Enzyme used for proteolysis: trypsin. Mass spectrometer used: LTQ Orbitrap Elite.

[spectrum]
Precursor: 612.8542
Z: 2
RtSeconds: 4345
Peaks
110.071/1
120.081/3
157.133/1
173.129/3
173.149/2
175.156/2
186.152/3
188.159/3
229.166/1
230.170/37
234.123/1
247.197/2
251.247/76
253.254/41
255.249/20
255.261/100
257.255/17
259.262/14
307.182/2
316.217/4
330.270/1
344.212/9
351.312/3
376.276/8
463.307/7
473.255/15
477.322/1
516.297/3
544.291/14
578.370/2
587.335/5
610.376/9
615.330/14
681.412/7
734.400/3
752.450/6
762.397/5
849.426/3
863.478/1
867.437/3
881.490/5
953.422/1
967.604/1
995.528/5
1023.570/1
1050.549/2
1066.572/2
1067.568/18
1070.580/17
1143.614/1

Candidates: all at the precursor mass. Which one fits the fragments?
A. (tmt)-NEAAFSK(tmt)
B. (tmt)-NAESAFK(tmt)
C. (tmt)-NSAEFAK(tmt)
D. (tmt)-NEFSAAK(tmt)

A = (tmt)-NEAAFSK(tmt).

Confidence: near certain, 99%
Peak annotations: imm. F at 120.081, cleaved tag at 230.170, a1 at 316.217, b1 at 344.212, y1 at 376.276, y2 at 463.307, b2 at 473.255, a3 at 516.297, b3 at 544.291, a4 at 587.335, y3 at 610.376, b4 at 615.330, y4 at 681.412, a5 at 734.400, y5 at 752.450, b5 at 762.397, b6 at 849.426, y6-H2O at 863.478, y6 at 881.490